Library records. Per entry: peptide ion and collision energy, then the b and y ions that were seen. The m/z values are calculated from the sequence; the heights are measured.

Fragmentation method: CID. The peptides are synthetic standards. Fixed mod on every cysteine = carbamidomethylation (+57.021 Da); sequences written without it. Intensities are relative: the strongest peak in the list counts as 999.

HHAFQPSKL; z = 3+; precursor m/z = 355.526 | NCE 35
222.644 [120] "y4^2"
247.119 [60] "b4^2"
260.197 [10] "y2"
275.125 [30] "b2"
286.674 [20] "y5^2"
311.148 [999] "b5^2"
346.162 [40] "b3"
347.229 [20] "y3"
444.282 [689] "y4"
467.238 [30] "b8^2"
493.231 [170] "b4"
572.340 [10] "y5"
621.289 [40] "b5"

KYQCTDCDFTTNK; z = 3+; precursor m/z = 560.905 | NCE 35
261.156 [80] "y2"
290.631 [10] "b4^2"
292.166 [130] "b2"
305.663 [170] "y5^2"
362.203 [330] "y3"
363.177 [130] "y6^2"
398.668 [10] "b6^2"
420.224 [490] "b3"
443.192 [529] "y7^2"
463.251 [999] "y4"
478.684 [490] "b7^2"
500.706 [50] "y8^2"
551.229 [80] "y9^2"
580.255 [220] "b4"
609.731 [310] "b9^2"
610.320 [989] "y5"
631.245 [390] "y10^2"
660.255 [180] "b10^2"
681.302 [120] "b5"
695.274 [100] "y11^2"
710.779 [40] "b11^2"
725.346 [589] "y6"
767.800 [200] "b12^2"
776.806 [30] "y12^2"
796.329 [370] "b6"
885.377 [420] "y7"
956.360 [70] "b7"
1000.404 [90] "y8"
1071.387 [130] "b8"

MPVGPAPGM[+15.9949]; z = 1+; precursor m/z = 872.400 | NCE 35
320.127 [509] "y3"
328.169 [20] "b3"
385.190 [10] "b4"
391.165 [30] "y4"
482.243 [20] "b5"
488.217 [160] "y5"
545.239 [519] "y6"
553.280 [999] "b6"
644.307 [130] "y7"
650.333 [40] "b7"
707.354 [180] "b8"
741.360 [120] "y8"

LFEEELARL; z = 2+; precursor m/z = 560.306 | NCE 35
261.160 [190] "b2"
288.203 [140] "y2"
359.240 [170] "y3"
365.708 [10] "y6^2"
390.202 [80] "b3"
430.230 [40] "y7^2"
472.324 [140] "y4"
494.759 [999] "b8^2"
503.764 [70] "y8^2"
519.245 [70] "b4"
601.367 [120] "y5"
648.288 [50] "b5"
730.409 [200] "y6"
761.372 [80] "b6"
832.409 [80] "b7"
859.452 [480] "y7"
988.510 [60] "b8"
1006.520 [30] "y8"

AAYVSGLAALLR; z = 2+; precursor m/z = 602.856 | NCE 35
175.119 [30] "y1"
288.203 [210] "y2"
306.145 [220] "b3"
401.287 [290] "y3"
405.213 [260] "b4"
450.287 [10] "y9^2"
472.324 [490] "y4"
492.245 [270] "b5"
531.819 [490] "y10^2"
543.361 [430] "y5"
549.267 [90] "b6"
567.338 [50] "y11^2"
656.445 [140] "y6"
662.351 [290] "b7"
713.467 [579] "y7"
733.388 [370] "b8"
800.499 [999] "y8"
804.425 [260] "b9"
899.567 [290] "y9"
917.509 [250] "b10"
1030.593 [150] "b11"
1062.631 [50] "y10"

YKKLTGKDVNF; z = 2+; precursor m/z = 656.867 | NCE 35
280.129 [110] "y2"
292.166 [310] "b2"
379.198 [40] "y3"
410.258 [10] "b7^2"
420.261 [100] "b3"
467.771 [40] "b8^2"
494.225 [40] "y4"
511.287 [190] "y9^2"
517.306 [140] "b9^2"
533.345 [250] "b4"
574.327 [999] "b10^2"
575.335 [190] "y10^2"
622.320 [50] "y5"
634.392 [340] "b5"
679.341 [290] "y6"
691.414 [30] "b6"
780.389 [529] "y7"
819.509 [180] "b7"
893.473 [569] "y8"
934.536 [220] "b8"
1021.568 [789] "y9"
1033.604 [330] "b9"
1147.647 [10] "b10"

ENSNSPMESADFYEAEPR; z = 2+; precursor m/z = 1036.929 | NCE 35
401.214 [160] "y3"
445.168 [50] "b4"
472.251 [200] "y4"
532.200 [110] "b5"
549.249 [10] "y9^2"
601.294 [470] "y5"
629.253 [30] "b6"
722.806 [10] "y12^2"
760.293 [30] "b7"
764.357 [529] "y6"
771.332 [220] "y13^2"
814.849 [150] "y14^2"
871.870 [160] "y15^2"
889.336 [80] "b8"
911.426 [390] "y7"
915.386 [170] "y16^2"
972.407 [270] "y17^2"
976.368 [70] "b9"
1026.453 [430] "y8"
1047.405 [20] "b10"
1097.490 [370] "y9"
1162.432 [140] "b11"
1184.522 [739] "y10"
1309.500 [100] "b12"
1313.564 [340] "y11"
1444.605 [100] "y12"
1472.563 [130] "b13"
1541.658 [999] "y13"
1601.606 [90] "b14"
1628.690 [180] "y14"
1672.643 [90] "b15"
1742.733 [30] "y15"
1801.686 [190] "b16"

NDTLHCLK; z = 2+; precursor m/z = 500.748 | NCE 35
147.113 [32] "y1"
230.077 [387] "b2"
260.197 [64] "y2"
279.147 [64] "y4^2"
331.125 [193] "b3"
335.689 [32] "y5^2"
386.213 [612] "y6^2"
420.228 [548] "y3"
427.695 [97] "b7^2"
444.209 [677] "b4"
557.286 [999] "y4"
581.268 [258] "b5"
670.370 [548] "y5"
741.298 [97] "b6"
771.418 [741] "y6"
854.383 [322] "b7"
886.445 [32] "y7"